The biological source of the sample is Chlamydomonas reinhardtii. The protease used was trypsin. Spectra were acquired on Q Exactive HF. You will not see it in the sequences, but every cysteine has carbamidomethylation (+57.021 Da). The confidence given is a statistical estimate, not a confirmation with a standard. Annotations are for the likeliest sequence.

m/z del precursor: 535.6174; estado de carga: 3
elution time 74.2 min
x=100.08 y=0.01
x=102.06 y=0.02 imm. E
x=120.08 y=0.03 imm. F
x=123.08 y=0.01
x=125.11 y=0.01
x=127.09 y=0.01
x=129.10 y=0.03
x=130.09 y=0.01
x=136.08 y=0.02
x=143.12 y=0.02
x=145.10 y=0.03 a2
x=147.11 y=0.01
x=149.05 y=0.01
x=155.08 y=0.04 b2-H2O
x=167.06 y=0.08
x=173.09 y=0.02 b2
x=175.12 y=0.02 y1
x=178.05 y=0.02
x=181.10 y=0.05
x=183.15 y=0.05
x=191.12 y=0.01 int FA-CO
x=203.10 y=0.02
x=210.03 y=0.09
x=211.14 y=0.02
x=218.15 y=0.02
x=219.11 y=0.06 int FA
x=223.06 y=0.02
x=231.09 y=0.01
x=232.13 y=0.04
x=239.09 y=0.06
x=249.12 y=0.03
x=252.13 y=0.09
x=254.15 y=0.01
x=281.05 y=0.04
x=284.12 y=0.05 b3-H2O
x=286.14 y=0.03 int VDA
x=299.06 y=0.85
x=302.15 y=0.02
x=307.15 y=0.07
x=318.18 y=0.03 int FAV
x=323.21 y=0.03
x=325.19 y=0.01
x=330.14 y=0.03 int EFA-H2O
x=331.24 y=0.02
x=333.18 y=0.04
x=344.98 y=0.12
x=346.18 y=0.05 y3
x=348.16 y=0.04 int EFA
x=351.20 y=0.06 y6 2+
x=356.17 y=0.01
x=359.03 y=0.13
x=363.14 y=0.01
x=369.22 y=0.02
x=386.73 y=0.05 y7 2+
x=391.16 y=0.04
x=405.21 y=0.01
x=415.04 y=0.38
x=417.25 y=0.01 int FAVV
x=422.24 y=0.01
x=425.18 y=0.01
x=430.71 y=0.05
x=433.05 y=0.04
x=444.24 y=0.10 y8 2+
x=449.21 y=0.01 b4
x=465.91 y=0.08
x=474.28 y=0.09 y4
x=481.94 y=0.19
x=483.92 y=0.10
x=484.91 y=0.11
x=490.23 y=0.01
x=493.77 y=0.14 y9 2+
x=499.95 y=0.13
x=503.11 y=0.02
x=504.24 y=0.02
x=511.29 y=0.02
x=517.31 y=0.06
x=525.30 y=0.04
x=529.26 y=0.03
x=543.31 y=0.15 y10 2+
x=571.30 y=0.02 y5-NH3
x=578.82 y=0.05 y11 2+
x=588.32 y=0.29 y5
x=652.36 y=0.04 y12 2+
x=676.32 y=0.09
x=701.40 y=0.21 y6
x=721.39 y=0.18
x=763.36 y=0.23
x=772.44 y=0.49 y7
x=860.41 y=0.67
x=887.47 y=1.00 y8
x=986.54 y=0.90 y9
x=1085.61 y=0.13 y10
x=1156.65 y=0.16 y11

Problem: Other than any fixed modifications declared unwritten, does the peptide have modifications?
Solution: Nope.

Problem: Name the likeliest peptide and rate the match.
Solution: ATEFAVVDAINKGNR
Reliability: 0.99

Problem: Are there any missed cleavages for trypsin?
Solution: Missed sites: 1, after K12.

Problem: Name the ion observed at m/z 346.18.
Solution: At m/z 346.18 the ion is y3, which denotes the last 3 residues (GNR), charge 1+.

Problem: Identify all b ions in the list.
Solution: b2 and b4.